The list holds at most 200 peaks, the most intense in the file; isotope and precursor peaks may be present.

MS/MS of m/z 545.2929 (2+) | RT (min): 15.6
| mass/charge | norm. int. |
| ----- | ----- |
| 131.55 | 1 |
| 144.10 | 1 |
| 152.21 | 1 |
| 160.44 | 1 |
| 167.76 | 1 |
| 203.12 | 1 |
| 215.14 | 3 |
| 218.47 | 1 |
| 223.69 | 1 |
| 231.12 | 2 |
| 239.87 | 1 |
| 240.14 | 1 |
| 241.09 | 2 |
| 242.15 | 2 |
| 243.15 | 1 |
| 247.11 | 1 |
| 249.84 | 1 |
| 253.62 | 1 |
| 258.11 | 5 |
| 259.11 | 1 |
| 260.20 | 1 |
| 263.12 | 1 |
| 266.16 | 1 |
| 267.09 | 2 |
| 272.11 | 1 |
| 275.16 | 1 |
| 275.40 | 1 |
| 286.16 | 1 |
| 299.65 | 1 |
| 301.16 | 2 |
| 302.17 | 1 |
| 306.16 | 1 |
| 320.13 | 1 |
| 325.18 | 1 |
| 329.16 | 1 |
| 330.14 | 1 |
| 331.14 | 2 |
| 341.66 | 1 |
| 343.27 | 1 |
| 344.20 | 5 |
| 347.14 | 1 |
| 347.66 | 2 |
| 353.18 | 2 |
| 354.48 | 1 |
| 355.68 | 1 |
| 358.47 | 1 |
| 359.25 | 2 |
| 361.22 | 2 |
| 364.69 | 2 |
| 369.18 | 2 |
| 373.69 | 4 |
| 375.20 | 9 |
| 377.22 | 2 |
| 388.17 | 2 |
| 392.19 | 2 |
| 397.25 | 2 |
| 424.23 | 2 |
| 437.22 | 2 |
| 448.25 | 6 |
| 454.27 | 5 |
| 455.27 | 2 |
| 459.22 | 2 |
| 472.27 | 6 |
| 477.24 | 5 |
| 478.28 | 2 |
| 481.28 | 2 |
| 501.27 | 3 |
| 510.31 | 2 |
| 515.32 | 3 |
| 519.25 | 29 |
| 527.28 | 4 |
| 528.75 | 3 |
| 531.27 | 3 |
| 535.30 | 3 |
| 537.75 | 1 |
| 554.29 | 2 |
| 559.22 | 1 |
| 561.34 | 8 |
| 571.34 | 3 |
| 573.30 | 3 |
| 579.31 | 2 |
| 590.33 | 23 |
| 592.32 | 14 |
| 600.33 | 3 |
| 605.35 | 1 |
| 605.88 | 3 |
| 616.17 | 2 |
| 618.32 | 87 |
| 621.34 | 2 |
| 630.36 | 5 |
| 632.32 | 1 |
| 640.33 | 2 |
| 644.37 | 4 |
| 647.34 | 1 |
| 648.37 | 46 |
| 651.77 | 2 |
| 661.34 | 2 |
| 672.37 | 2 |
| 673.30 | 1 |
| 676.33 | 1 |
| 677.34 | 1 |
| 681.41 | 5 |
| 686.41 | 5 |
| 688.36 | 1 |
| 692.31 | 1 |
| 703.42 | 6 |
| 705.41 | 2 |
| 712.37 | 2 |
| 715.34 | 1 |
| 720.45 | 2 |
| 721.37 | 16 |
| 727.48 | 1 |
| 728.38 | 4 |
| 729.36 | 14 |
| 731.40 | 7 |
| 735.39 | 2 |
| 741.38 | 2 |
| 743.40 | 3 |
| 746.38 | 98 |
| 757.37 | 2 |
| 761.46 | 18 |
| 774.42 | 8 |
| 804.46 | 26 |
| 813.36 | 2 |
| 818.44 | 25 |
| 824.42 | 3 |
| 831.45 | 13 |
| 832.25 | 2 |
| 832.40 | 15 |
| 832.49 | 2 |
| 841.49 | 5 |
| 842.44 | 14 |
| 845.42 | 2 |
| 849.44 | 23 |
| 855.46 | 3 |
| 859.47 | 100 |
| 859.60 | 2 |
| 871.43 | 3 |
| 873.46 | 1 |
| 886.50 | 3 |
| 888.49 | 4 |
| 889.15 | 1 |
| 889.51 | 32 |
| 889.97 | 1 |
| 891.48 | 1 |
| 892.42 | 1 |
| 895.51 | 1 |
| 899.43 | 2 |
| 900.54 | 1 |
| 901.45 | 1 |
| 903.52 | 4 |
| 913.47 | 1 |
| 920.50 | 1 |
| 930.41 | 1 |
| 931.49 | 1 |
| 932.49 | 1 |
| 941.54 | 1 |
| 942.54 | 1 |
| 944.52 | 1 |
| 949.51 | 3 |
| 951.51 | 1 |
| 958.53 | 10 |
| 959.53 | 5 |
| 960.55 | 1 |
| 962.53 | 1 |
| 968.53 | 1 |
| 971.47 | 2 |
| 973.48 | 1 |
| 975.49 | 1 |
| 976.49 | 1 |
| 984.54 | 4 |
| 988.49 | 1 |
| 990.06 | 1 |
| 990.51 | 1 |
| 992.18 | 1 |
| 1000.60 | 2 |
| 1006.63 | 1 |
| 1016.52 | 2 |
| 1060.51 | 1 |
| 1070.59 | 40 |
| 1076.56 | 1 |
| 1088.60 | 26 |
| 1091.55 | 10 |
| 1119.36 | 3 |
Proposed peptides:
- MVIQVSEQR [99%]
Formula: C45H80N14O15S
Precursor mass error: +5.9 ppm
Matched intensity: 39%
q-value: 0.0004
Neutral mass: 1088.571 Da
Peak identities: y_4 (519.25) | y_5 (618.32) | y_6 (746.38) | y_6++ (373.69) | y_7 (859.47) | y_8 (958.53) | b_2 (231.12) | b_3 (344.20) | b_4 (472.27) | b_5 (571.34) | y_6-NH3 (729.36) | y_6-H2O++ (364.69) | y_7-NH3 (842.44) | b_5-NH3 (554.29) | a_2 (203.12) | int EQ (258.11) | y_8 M+1 (959.53)
Looks chimeric with: QGVTIINTSR (2+, m/z 544.81): y_4 (477.24) | y_5 (590.33) | y_6 (703.42) | y_7 (804.46) | y_8 (903.52) | y_9 (960.55)

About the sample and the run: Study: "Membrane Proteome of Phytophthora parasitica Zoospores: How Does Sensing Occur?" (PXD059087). Source organism: Phytophthora nicotianae. Sample conditions: material: zoospore flagella membrane fraction; time: zoospore stage; medium: V8 liquid medium, then 2% water agar for 7 days, zoospores released in water; extract: membrane-enriched (Mem-PER), SDS-PAGE gel band in-gel tryptic digest. Protease for the digest: trypsin. The mass spectrometer was timsTOF Pro.